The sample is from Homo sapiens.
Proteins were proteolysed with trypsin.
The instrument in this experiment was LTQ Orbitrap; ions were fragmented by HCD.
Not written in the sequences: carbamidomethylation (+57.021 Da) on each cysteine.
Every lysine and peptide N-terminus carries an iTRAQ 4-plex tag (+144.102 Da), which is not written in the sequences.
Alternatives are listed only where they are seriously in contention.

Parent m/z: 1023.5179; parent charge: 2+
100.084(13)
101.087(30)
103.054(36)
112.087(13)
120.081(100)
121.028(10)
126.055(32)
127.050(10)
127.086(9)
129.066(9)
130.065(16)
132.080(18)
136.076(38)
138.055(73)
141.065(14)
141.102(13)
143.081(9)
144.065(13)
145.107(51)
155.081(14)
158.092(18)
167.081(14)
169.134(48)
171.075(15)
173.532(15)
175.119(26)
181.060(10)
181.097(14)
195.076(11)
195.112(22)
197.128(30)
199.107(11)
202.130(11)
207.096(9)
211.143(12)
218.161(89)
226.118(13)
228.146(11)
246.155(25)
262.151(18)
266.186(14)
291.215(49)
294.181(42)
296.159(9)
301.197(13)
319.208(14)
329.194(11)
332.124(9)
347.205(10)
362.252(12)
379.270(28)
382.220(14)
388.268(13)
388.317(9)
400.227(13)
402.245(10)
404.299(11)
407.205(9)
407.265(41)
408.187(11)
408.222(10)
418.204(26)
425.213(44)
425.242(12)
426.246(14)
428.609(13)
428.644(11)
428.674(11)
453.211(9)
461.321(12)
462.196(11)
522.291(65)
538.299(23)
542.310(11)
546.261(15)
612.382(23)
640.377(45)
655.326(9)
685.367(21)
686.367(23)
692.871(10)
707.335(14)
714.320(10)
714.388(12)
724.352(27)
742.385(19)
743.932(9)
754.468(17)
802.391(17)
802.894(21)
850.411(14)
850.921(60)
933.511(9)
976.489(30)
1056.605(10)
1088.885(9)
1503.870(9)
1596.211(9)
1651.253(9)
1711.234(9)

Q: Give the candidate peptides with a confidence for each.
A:
1. TTPPVLDSDGSFFLYSR - 99%

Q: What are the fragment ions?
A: immonium R-NH3 112.087 | immonium F 120.081 | immonium Y 136.076 | cleaved tag 145.107 | y1-NH3 158.092 | y1 175.119 | a1 218.161 | b1 246.155 | y2 262.151 | PPV internal 294.181 | TPP internal 296.159 | a2 319.208 | b2-H2O 329.194 | b2 347.205 | y3-H2O 407.205 | PPVL internal 407.265 | y3-NH3 408.187 | y3 425.213 | PVLD internal 425.242 | b3-H2O 426.246 | PPVLD internal 522.291 | y4 538.299 | y9^2 546.261 | a5 612.382 | b5 640.377 | y5 685.367 | y15^2 850.411 | y8 976.489

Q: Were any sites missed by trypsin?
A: Missed sites: 0.

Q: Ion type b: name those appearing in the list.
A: b1, b2 and b5.

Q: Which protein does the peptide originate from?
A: Immunoglobulin heavy constant gamma 4 (IGHG4, P01861), residues 273 to 289.

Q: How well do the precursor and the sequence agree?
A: That is an error of -0.7 ppm, since the calculated m/z is 1023.5187.